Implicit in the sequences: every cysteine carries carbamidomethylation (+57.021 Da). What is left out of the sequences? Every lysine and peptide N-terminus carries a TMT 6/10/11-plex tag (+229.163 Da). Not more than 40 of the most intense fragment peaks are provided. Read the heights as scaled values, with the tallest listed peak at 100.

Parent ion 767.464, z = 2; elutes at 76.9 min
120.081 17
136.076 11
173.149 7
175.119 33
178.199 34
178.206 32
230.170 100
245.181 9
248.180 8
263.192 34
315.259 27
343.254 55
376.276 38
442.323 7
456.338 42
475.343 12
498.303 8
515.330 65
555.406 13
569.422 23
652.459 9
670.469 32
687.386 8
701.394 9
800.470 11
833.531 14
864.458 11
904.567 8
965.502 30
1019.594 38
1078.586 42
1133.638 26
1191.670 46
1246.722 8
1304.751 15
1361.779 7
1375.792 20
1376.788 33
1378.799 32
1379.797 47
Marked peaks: 230.170 [whole tag]; 515.330 [y4]; 343.254 [b1]; 1191.670 [y10]; 1078.586 [y9]; 456.338 [b2]; 1019.594 [b7]; 175.119 [y1]; 670.469 [b4]; 965.502 [y8]; 315.259 [a1]; 1133.638 [b8]; 569.422 [b3]; 833.531 [b5]; 864.458 [y7]; 136.076 [immonium Y]; 701.394 [y6]; 652.459 [b4-H2O]; 498.303 [y4-NH3]; 904.567 [b6]; 1246.722 [b9]
Call: LLLTYADNILR (confidence 0.99)
Calculated mass: 1532.9129 Da
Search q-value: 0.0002
Protein match: Peptide-N(4)-(N-acetyl-beta-glucosaminyl)asparagine amidase (Ngly1, Q9JI78)
Residues: 34-44
Neutral mass: 1532.913 Da

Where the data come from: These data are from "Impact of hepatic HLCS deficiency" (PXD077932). The biological source of the sample is Mus musculus. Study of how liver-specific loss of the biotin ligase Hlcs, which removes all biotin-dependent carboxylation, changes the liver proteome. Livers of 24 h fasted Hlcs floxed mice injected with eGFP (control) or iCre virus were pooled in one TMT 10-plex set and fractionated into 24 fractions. Experimental condition: run type: fraction series; material: liver; genotype: Hlcs floxed; time: 24 h fasted; tmt mix: eGFP-injected control and iCre-injected Hlcs liver knockout; fraction: 24. Peptides were produced with trypsin as the protease. The mass spectrometer used was Orbitrap Fusion Lumos, with HCD as the fragmentation method.